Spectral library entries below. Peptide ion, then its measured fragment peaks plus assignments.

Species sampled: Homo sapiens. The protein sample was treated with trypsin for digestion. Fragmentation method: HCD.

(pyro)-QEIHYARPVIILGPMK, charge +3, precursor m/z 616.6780
110.071 92 H immonium
120.081 31
129.102 58 y1-H2O
130.086 59 y1-NH3
136.075 14 Y immonium
147.113 69 y1
155.081 14 int GP
169.133 12
175.119 21
183.113 20
200.139 23
201.123 12
228.134 12
375.205 23 y3
432.227 36 y4
441.216 14 b7²⁺
463.229 31 a4
491.224 40 b4
498.957 36 y13³⁺
525.278 14
539.277 38 b9²⁺
545.310 17 y5
560.834 21
581.821 16
595.819 100 b10²⁺
597.872 27 y11²⁺
599.348 12
652.360 68 b11²⁺
679.404 64 y12²⁺
708.903 16 b12²⁺
737.413 51 b13²⁺
747.934 19 y13²⁺
773.382 12
774.381 16
902.441 11
983.602 19
1031.482 12
1118.516 19
1190.631 18 b10
1473.817 18 b13
Reliability: very high

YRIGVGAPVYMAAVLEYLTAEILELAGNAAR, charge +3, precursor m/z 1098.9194
243.134 13 int LE
246.156 13 y2
317.192 12 y3
360.191 13 int PVY
431.235 22 y4
488.257 100 y5
559.294 70 y6
604.317 10 b11²⁺
639.835 27 b12²⁺
672.378 52 y7
675.356 42 b13²⁺
717.406 17 b7
724.887 32 b14²⁺
732.380 12
781.432 14 b15²⁺
801.420 80 y8
845.953 27 b16²⁺
846.454 34 b16²⁺ M+1
913.519 14 b9
914.506 85 y9
927.495 11 b17²⁺
1025.542 13 b19-H2O²⁺
1027.590 44 y10
1076.596 12 b10
1134.591 10 b21²⁺
1135.086 15 b21²⁺ M+1
1156.633 68 y11
1207.637 10 b11
1227.666 60 y12
1278.674 13 b12
1328.718 81 y13
1349.704 24 b13
1441.807 29 y14
1448.775 36 b14
1561.856 17 b15
1604.862 27 y15
1690.903 22 b16
1733.898 19 y16
1846.998 14 y17
1853.960 10 b17
Reliability: very high